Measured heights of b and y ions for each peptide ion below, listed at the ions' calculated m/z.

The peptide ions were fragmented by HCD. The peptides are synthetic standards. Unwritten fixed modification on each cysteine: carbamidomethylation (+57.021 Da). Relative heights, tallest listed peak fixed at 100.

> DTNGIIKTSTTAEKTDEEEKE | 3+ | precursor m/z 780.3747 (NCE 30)
m/z:148.060 height:40 label:y1
m/z:217.082 height:46 label:b2
m/z:276.155 height:100 label:y2
m/z:388.146 height:98 label:b4
m/z:405.198 height:29 label:y3
m/z:501.230 height:38 label:b5
m/z:504.230 height:16 label:y8++
m/z:534.241 height:15 label:y4
m/z:602.314 height:16 label:b12++
m/z:604.270 height:15 label:y10++
m/z:614.314 height:20 label:b6
m/z:663.283 height:17 label:y5
m/z:778.310 height:16 label:y6
m/z:781.407 height:23 label:b15++
m/z:799.357 height:41 label:y14++
m/z:838.921 height:31 label:b16++
m/z:843.457 height:19 label:b8
m/z:863.405 height:42 label:y15++
m/z:879.358 height:62 label:y7
m/z:919.947 height:81 label:y16++
m/z:967.963 height:17 label:b18++
m/z:1005.000 height:27 label:y18++
m/z:1007.453 height:27 label:y8
m/z:1032.484 height:27 label:b19++
m/z:1062.021 height:26 label:y19++
m/z:1136.495 height:21 label:y9
m/z:1332.664 height:17 label:b13

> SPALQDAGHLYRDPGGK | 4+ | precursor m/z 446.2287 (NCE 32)
m/z:131.081 height:1 label:y3++
m/z:147.113 height:7 label:y1
m/z:185.092 height:22 label:b2
m/z:204.134 height:7 label:y2
m/z:256.129 height:13 label:b3
m/z:261.156 height:7 label:y3
m/z:348.186 height:9 label:y9+++
m/z:358.208 height:100 label:y4
m/z:367.193 height:4 label:y10+++
m/z:369.213 height:4 label:b4
m/z:390.872 height:12 label:y11+++
m/z:396.704 height:3 label:y7++
m/z:429.214 height:3 label:y12+++
m/z:437.226 height:1 label:b12+++
m/z:439.212 height:1 label:b9++
m/z:453.246 height:6 label:y8++
m/z:471.901 height:1 label:y13+++
m/z:473.235 height:2 label:y5
m/z:497.272 height:2 label:b5
m/z:509.595 height:5 label:y14+++
m/z:521.775 height:8 label:y9++
m/z:533.274 height:3 label:y15+++
m/z:550.286 height:10 label:y10++
m/z:565.625 height:2 label:y16+++
m/z:577.285 height:2 label:b11++
m/z:585.804 height:16 label:y11++
m/z:612.299 height:5 label:b6
m/z:629.337 height:3 label:y6
m/z:643.318 height:30 label:y12++
m/z:707.347 height:21 label:y13++
m/z:712.849 height:1 label:b13++
m/z:763.889 height:4 label:y14++
m/z:792.400 height:11 label:y7
m/z:799.408 height:2 label:y15++
m/z:905.484 height:8 label:y8
m/z:1099.564 height:2 label:y10

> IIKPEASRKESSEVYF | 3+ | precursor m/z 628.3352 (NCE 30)
m/z:166.086 height:100 label:y1
m/z:227.175 height:26 label:b2
m/z:329.150 height:93 label:y2
m/z:355.270 height:6 label:b3
m/z:448.272 height:1 label:b8++
m/z:452.323 height:1 label:b4
m/z:576.840 height:2 label:b10++
m/z:581.366 height:2 label:b5
m/z:663.872 height:2 label:b12++
m/z:716.341 height:2 label:y12++
m/z:728.394 height:45 label:b13++
m/z:764.868 height:21 label:y13++
m/z:777.928 height:81 label:b14++
m/z:828.915 height:26 label:y14++
m/z:859.460 height:23 label:b15++
m/z:885.457 height:6 label:y15++

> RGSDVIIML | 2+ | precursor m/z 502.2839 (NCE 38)
m/z:132.102 height:39 label:y1
m/z:263.142 height:23 label:y2
m/z:416.189 height:52 label:b4
m/z:515.257 height:58 label:b5
m/z:628.341 height:100 label:b6
m/z:741.425 height:44 label:b7
m/z:872.466 height:6 label:b8

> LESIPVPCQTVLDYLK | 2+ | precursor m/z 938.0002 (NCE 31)
m/z:147.113 height:6 label:y1
m/z:243.134 height:62 label:b2
m/z:260.197 height:5 label:y2
m/z:330.166 height:66 label:b3
m/z:423.260 height:7 label:y3
m/z:443.250 height:2 label:b4
m/z:538.287 height:7 label:y4
m/z:540.303 height:1 label:b5
m/z:570.292 height:3 label:y9++
m/z:618.818 height:70 label:y10++
m/z:651.371 height:12 label:y5
m/z:668.352 height:3 label:y11++
m/z:716.879 height:5 label:y12++
m/z:750.440 height:6 label:y6
m/z:851.487 height:9 label:y7
m/z:979.546 height:9 label:y8
m/z:1139.577 height:8 label:y9
m/z:1236.629 height:100 label:y10
m/z:1335.698 height:6 label:y11
m/z:1432.750 height:73 label:y12

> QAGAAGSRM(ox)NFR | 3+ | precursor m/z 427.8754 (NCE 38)
m/z:175.119 height:100 label:y1
m/z:200.103 height:40 label:b2
m/z:322.187 height:19 label:y2
m/z:370.187 height:3 label:y5++
m/z:413.703 height:3 label:y6++
m/z:436.230 height:43 label:y3
m/z:442.214 height:44 label:y7++
m/z:477.732 height:57 label:y8++
m/z:513.251 height:15 label:y9++
m/z:541.762 height:21 label:y10++
m/z:577.280 height:4 label:y11++
m/z:583.266 height:12 label:y4

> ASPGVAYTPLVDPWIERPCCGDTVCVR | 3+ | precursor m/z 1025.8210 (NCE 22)
m/z:159.076 height:2 label:b2
m/z:175.119 height:2 label:y1
m/z:313.151 height:10 label:b4
m/z:412.219 height:50 label:b5
m/z:483.256 height:40 label:b6
m/z:634.334 height:7 label:y5
m/z:646.320 height:31 label:b7
m/z:747.367 height:53 label:b8
m/z:811.366 height:5 label:y13++
m/z:952.932 height:60 label:y15++
m/z:1010.445 height:11 label:y16++
m/z:1056.572 height:6 label:b11
m/z:1059.979 height:5 label:y17++
m/z:1116.522 height:3 label:y18++
m/z:1165.048 height:100 label:y19++
m/z:1215.572 height:41 label:y20++
m/z:1297.103 height:29 label:y21++
m/z:1332.622 height:33 label:y22++

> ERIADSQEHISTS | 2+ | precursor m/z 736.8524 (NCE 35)
m/z:106.050 height:1 label:y1
m/z:207.098 height:4 label:y2
m/z:286.151 height:5 label:b2
m/z:294.130 height:2 label:y3
m/z:336.669 height:1 label:b6++
m/z:399.235 height:1 label:b3
m/z:400.698 height:2 label:b7++
m/z:465.220 height:3 label:b8++
m/z:470.272 height:3 label:b4
m/z:533.749 height:85 label:b9++
m/z:544.273 height:3 label:y5
m/z:585.299 height:31 label:b5
m/z:590.291 height:8 label:b10++
m/z:633.807 height:10 label:b11++
m/z:672.331 height:6 label:b6
m/z:673.315 height:1 label:y6
m/z:684.331 height:2 label:b12++
m/z:800.390 height:23 label:b7
m/z:888.406 height:1 label:y8
m/z:929.432 height:100 label:b8
m/z:1003.433 height:1 label:y9
m/z:1066.491 height:16 label:b9
m/z:1074.470 height:1 label:y10
m/z:1179.575 height:1 label:b10

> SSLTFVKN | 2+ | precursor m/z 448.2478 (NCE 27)
m/z:133.061 height:26 label:y1
m/z:175.071 height:42 label:b2
m/z:254.150 height:1 label:y4++
m/z:261.156 height:70 label:y2
m/z:288.155 height:7 label:b3
m/z:304.674 height:2 label:y5++
m/z:360.224 height:31 label:y3
m/z:361.216 height:10 label:y6++
m/z:382.221 height:1 label:b7++
m/z:389.203 height:12 label:b4
m/z:404.732 height:1 label:y7++
m/z:507.293 height:54 label:y4
m/z:536.271 height:3 label:b5
m/z:608.340 height:100 label:y5
m/z:635.340 height:1 label:b6
m/z:721.424 height:39 label:y6
m/z:808.456 height:8 label:y7

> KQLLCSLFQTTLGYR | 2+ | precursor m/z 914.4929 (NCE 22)
m/z:175.119 height:26 label:y1
m/z:370.245 height:19 label:b3
m/z:395.204 height:30 label:y3
m/z:483.329 height:30 label:b4
m/z:508.288 height:11 label:y4
m/z:609.336 height:10 label:y5
m/z:643.360 height:22 label:b5
m/z:710.383 height:34 label:y6
m/z:730.392 height:7 label:b6
m/z:838.442 height:43 label:y7
m/z:843.476 height:38 label:b7
m/z:850.445 height:100 label:y14++
m/z:985.510 height:42 label:y8
m/z:990.544 height:10 label:b8
m/z:1098.594 height:10 label:y9
m/z:1118.603 height:13 label:b9
m/z:1185.626 height:24 label:y10
m/z:1345.657 height:38 label:y11
m/z:1433.782 height:8 label:b12
m/z:1458.741 height:8 label:y12
m/z:1571.825 height:26 label:y13

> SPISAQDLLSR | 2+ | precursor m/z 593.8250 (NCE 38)
m/z:175.119 height:28 label:y1
m/z:185.092 height:48 label:b2
m/z:262.151 height:8 label:y2
m/z:298.176 height:16 label:b3
m/z:375.235 height:6 label:y3
m/z:385.208 height:7 label:b4
m/z:488.319 height:21 label:y4
m/z:603.346 height:11 label:y5
m/z:731.405 height:19 label:y6
m/z:802.442 height:27 label:y7
m/z:889.474 height:100 label:y8
m/z:1002.558 height:26 label:y9

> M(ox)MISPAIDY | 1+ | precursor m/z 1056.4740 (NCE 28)
m/z:182.081 height:2 label:y1
m/z:279.083 height:29 label:b2
m/z:297.108 height:3 label:y2
m/z:392.167 height:20 label:b3
m/z:410.192 height:7 label:y3
m/z:479.199 height:35 label:b4
m/z:481.229 height:2 label:y4
m/z:576.252 height:4 label:b5
m/z:578.282 height:100 label:y5
m/z:647.289 height:29 label:b6
m/z:665.314 height:19 label:y6
m/z:760.373 height:23 label:b7
m/z:778.398 height:2 label:y7
m/z:875.400 height:5 label:b8

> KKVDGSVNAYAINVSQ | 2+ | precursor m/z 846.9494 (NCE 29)
m/z:147.076 height:41 label:y1
m/z:234.108 height:100 label:y2
m/z:257.197 height:9 label:b2
m/z:333.177 height:15 label:y3
m/z:356.266 height:12 label:b3
m/z:414.732 height:2 label:b8++
m/z:447.220 height:14 label:y4
m/z:450.251 height:7 label:b9++
m/z:471.293 height:21 label:b4
m/z:528.314 height:2 label:b5
m/z:531.783 height:17 label:b10++
m/z:560.304 height:7 label:y5
m/z:567.301 height:67 label:b11++
m/z:615.346 height:11 label:b6
m/z:623.843 height:38 label:b12++
m/z:631.341 height:6 label:y6
m/z:680.865 height:78 label:b13++
m/z:714.414 height:14 label:b7
m/z:730.399 height:67 label:b14++
m/z:773.915 height:19 label:b15++
m/z:782.902 height:3 label:y15++
m/z:794.404 height:4 label:y7
m/z:828.457 height:15 label:b8
m/z:899.495 height:22 label:b9
m/z:1062.558 height:34 label:b10
m/z:1133.595 height:45 label:b11
m/z:1246.679 height:40 label:b12
m/z:1360.722 height:14 label:b13
m/z:1459.790 height:8 label:b14

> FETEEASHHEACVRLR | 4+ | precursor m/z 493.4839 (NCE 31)
m/z:175.119 height:14 label:y1
m/z:277.118 height:22 label:b2
m/z:288.203 height:2 label:y2
m/z:347.519 height:4 label:y8+++
m/z:387.724 height:5 label:y6++
m/z:393.205 height:6 label:y9+++
m/z:422.216 height:5 label:y10+++
m/z:445.895 height:11 label:y11+++
m/z:452.245 height:11 label:y7++
m/z:488.909 height:18 label:y12+++
m/z:520.775 height:25 label:y8++
m/z:531.923 height:16 label:y13+++
m/z:565.606 height:100 label:y14+++
m/z:589.304 height:18 label:y9++
m/z:608.620 height:16 label:y15+++
m/z:632.820 height:21 label:y10++
m/z:668.339 height:24 label:y11++
m/z:732.860 height:43 label:y12++
m/z:797.381 height:7 label:y13++